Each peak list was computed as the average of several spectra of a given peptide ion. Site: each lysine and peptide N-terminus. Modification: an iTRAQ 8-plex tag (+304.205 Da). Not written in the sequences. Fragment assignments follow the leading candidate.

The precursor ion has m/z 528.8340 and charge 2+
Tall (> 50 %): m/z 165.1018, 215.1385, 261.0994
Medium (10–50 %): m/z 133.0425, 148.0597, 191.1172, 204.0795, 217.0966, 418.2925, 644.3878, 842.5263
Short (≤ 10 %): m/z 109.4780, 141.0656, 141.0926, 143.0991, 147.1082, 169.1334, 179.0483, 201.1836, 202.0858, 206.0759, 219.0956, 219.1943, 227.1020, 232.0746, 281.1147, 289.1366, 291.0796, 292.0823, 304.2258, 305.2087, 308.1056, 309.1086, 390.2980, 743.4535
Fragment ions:
215.1385: y2 +PV
418.2925: b1 +L
644.3878: b3 +PE
743.4535: b4 +V
842.5263: b5 +V
390.2980: a1
305.2087: whole tag
Candidate: LPEVVPV
Est. probability: 99%
Mods: only the fixed ones
Calculated monoisotopic mass: 1055.6534 Da
Species: Arabidopsis thaliana
Order not shown by the fragments: P2-E3, P6-V7

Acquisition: The sample is from Arabidopsis thaliana. Fragmentation | HCD.